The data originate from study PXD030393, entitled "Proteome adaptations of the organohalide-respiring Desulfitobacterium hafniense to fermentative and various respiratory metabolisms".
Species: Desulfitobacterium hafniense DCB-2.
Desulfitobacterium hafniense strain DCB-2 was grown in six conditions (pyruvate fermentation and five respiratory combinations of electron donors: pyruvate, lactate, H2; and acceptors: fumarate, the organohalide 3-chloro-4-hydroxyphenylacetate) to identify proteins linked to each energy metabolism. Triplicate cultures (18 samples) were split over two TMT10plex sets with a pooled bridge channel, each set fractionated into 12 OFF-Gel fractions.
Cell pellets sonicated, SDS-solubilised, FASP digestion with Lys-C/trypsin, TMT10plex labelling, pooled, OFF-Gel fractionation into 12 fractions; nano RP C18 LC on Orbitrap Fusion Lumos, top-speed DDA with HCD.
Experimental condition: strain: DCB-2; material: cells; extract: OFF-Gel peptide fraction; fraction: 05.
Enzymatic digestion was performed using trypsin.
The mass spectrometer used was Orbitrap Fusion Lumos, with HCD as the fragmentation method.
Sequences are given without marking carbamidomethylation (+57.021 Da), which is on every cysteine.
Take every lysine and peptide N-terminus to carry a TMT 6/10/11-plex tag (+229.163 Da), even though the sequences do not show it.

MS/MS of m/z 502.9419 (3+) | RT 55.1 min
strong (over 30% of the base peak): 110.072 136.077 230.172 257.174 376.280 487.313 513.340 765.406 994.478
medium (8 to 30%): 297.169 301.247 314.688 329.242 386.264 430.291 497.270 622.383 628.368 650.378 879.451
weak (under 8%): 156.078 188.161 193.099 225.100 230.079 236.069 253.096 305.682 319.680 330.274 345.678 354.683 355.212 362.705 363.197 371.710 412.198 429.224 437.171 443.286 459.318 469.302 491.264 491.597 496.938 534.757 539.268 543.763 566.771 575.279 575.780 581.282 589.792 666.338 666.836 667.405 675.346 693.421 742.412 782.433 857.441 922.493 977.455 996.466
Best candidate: VTGYDNDHK [high]
Modifications: only the fixed ones; Chemical formula: C60[13C]8H105N15[15N]2O21; Calculated mass: 1505.7880 Da; Cleavages seen: 8 of 8; Protein: Uncharacterized protein (Dhaf_1807, B8FQG1); Residues: 136-144; Protein's organism: Desulfitobacterium hafniense; Neutral mass: 1505.804 Da; Order taken from the database: none
What each peak is: immonium H 110.072, immonium Y 136.077, int(DH-CO) 225.100, int(DN) 230.079, intact tag 230.172, int(DH) 253.096, y2++ 257.174, a1+ 301.247, y3-H2O++ 305.682, y3++ 314.688, b1+ 329.242, y4-H2O++ 362.705, y4-NH3++ 363.197, y4++ 371.710, y1+ 376.280, y5++ 429.224, b2+ 430.291, int(TGYD) 437.171, a3+ 459.318, b3-H2O+ 469.302, b3+ 487.313, parent-H2O+++ 496.938, parent-NH3+++ 497.270, y2+ 513.340, y7++ 539.268, y8-NH3++ 581.282, y8++ 589.792, a4+ 622.383, y3+ 628.368, b4+ 650.378, y4+ 742.412, b5+ 765.406, y5+ 857.441, b6+ 879.451, b7-NH3+ 977.455, b7+ 994.478